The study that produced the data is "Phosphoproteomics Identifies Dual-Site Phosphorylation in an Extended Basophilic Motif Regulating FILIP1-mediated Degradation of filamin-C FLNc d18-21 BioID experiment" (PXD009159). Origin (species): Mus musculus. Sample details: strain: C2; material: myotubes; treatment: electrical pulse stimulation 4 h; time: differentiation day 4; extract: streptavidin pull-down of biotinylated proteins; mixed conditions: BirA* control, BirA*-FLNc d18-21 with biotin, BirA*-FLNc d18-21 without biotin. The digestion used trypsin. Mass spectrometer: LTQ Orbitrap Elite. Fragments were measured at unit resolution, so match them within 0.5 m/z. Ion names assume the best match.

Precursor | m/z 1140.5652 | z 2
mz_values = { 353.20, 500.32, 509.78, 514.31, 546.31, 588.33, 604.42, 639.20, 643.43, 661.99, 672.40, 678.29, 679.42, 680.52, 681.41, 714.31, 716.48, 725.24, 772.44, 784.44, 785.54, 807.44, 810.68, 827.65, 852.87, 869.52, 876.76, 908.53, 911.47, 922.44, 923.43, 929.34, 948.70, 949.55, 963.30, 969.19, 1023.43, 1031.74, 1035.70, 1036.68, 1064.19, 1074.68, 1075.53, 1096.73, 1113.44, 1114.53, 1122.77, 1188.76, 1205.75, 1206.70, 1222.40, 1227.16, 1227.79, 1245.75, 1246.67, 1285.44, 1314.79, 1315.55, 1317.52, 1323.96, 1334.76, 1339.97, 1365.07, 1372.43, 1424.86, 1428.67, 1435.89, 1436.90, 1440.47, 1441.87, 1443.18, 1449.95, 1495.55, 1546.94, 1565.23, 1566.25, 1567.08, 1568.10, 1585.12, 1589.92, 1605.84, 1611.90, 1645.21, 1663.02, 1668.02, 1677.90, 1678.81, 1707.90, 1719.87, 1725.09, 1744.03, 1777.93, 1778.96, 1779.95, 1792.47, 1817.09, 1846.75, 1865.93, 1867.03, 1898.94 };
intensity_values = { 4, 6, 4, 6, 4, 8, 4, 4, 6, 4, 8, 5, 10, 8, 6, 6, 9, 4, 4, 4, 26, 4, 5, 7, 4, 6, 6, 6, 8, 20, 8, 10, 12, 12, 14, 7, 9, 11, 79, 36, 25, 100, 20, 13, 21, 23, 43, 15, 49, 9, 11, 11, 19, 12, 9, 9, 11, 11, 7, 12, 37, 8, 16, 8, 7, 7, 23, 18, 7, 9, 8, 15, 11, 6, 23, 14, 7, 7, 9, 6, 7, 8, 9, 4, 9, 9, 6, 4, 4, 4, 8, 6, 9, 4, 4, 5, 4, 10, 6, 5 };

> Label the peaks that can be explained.
672.40 [y6], 716.48 [b7], 785.54 [y7], 827.65 [b8-H2O], 948.70 [y8], 1031.74 [y19-H2O^2+], 1035.70 [y9], 1036.68 [y9 13C], 1114.53 [b11-H2O], 1188.76 [y11-NH3], 1205.75 [y11], 1206.70 [y11 13C], 1227.79 [b12-H2O], 1245.75 [b12], 1246.67 [b12 13C], 1314.79 [b13-H2O], 1334.76 [y12], 1435.89 [y13], 1436.90 [y13 13C], 1546.94 [y14-H2O], 1677.90 [y15], 1678.81 [y15 13C], 1778.96 [y16], 1779.95 [y16 13C], 1865.93 [y17], 1867.03 [y17 13C]

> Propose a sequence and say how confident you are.
EATISTLETEGISYLDSSDIK(+8.01)
Conf.: 99%
Other possibilities: none

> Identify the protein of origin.
Microtubule-actin cross-linking factor 1, isoforms 1/2/3/4 (Macf1, Q9QXZ0), residues 3157 to 3177.